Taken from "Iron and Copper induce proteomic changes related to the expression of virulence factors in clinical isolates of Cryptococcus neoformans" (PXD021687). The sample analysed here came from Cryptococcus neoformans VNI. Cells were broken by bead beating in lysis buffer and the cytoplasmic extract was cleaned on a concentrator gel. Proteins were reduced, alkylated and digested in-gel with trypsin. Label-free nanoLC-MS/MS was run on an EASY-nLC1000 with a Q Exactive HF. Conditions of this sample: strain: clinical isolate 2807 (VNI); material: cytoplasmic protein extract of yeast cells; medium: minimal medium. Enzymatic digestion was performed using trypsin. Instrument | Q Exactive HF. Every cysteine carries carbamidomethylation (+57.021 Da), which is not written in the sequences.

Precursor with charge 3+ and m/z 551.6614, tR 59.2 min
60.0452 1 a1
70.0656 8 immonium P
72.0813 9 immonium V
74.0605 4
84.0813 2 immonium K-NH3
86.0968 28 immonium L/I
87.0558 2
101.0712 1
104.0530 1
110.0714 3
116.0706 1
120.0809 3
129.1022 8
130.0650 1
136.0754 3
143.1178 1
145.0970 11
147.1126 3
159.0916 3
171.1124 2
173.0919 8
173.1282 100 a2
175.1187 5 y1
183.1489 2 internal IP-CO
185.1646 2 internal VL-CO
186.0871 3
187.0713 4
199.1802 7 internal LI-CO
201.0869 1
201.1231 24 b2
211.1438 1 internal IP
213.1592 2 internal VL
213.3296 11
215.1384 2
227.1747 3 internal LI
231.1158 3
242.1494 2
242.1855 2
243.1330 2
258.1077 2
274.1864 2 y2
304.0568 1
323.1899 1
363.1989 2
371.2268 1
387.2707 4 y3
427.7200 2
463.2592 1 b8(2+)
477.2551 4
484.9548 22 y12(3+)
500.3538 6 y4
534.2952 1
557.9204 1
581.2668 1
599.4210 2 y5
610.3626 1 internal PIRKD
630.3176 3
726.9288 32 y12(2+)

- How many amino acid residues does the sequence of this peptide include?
  Number of residues: 14.

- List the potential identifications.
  {"SIPIRKDDEVLIVR": "very high"}